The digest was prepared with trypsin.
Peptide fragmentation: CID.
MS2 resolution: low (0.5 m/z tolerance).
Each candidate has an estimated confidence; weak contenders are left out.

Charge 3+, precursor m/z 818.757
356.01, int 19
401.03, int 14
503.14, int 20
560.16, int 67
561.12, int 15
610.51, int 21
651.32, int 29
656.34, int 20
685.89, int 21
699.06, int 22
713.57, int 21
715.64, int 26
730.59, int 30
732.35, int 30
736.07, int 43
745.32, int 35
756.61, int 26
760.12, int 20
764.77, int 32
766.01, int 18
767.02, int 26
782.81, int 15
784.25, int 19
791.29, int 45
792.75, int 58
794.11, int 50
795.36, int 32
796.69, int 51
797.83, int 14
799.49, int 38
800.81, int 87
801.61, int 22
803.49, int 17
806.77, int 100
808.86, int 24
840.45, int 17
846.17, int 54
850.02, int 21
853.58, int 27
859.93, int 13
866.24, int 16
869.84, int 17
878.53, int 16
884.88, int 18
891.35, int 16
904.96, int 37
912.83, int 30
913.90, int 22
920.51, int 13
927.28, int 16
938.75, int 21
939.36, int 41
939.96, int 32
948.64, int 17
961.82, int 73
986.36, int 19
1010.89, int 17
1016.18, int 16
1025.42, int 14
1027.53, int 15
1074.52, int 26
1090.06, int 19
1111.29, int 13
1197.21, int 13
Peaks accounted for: y4 at 503.14, y5 +G at 560.16, y7 +TA at 732.35, y8 +A at 803.49, y12^2+ at 656.34, y14^2+ +DT at 764.77, y16^2+ +DL at 878.53, b18^2+ at 912.83, y5 isotope at 561.12
Peptide call: SAVSGIIADLDTTIM[+15.9949]FATAGTLNR
Confidence: 0.45
Alternative assignments: something else, 0.55
Neutral mass: 2453.249 Da